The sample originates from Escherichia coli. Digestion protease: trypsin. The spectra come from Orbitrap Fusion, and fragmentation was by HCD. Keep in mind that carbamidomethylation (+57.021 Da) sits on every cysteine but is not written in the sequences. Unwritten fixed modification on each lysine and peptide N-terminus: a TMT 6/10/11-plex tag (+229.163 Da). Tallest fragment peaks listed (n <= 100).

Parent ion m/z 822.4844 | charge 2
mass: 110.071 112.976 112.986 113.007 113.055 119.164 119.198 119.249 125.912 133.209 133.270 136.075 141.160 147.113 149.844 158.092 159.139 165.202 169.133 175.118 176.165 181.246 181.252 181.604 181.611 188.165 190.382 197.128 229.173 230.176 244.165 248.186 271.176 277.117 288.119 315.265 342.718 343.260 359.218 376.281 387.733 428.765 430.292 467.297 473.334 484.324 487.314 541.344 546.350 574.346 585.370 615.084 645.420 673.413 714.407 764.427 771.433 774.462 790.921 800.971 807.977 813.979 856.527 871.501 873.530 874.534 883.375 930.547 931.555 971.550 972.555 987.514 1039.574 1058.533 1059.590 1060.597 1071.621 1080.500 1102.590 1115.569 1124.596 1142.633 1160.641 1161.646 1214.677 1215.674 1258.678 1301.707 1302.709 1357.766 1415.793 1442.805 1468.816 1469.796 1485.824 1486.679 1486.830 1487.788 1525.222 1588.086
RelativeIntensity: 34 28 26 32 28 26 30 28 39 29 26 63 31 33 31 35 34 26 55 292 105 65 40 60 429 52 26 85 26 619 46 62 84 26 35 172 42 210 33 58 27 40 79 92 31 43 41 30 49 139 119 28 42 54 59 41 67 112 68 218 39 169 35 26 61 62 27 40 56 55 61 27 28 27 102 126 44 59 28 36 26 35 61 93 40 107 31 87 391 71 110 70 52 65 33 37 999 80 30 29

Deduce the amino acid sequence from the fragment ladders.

Given a precursor m/z of 822.4844 and a charge of 2+, the neutral mass equals 1642.954 Da.

y series, read from the C-terminus, beginning at water plus a proton (19.018):
y1 175.118: +156.100 = R
y? 484.324: +309.206 = an unread stretch
y? 585.370: +101.046 = T
y? 714.407: +129.037 = E
y? 771.433: +57.026 = G
y? 971.550: +200.117 = a gap that fits L/I + S, or T + V (order open)
y? 1214.677: +243.127 = a gap that fits R + S (order open)
y? 1301.707: +87.030 = S
Intact peptide (MH+) less the final y ion: 342.25 = L/I with the terminal +229.16

Reading from the N-terminal end, the b series starts at a proton (1.007):
b1 343.260: +342.253 = L/I with the terminal +229.16
b2 430.292: +87.032 = S
b3 487.314: +57.022 = G
b4 574.346: +87.032 = S
b5 673.413: +99.067 = V
b6 774.462: +101.049 = T
b7 873.530: +99.068 = V
b8 930.547: +57.017 = G
b9 1059.590: +129.043 = E
b10 1160.641: +101.051 = T

The steps fix LSGSVTVGET[309.206]R, where a mass stands for residues that they leave open. L = Leu or Ile.

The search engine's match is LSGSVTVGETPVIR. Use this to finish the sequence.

PVI weighs 309.205, for the gap of 309.206.
Calculated mass 1642.946 Da; observed 1642.954 Da.

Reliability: 0.99
Marked peaks: 158.09 y1-NH3; 175.12 y1; 271.18 y2-NH3; 288.12 GET internal; 315.27 a1; 343.26 b1; 430.29 b2; 467.30 y4-NH3; 484.32 y4; 487.31 b3; 574.35 b4; 585.37 y5; 673.41 b5; 714.41 y6; 771.43 y7; 774.46 b6; 813.98 parent-NH3++; 873.53 b7; 874.53 b7 M+1; 930.55 b8; 971.55 y9; 972.56 y9 M+1; 1059.59 b9; 1060.60 b9 M+1; 1142.63 b10-H2O; 1160.64 b10; 1214.68 y12; 1301.71 y13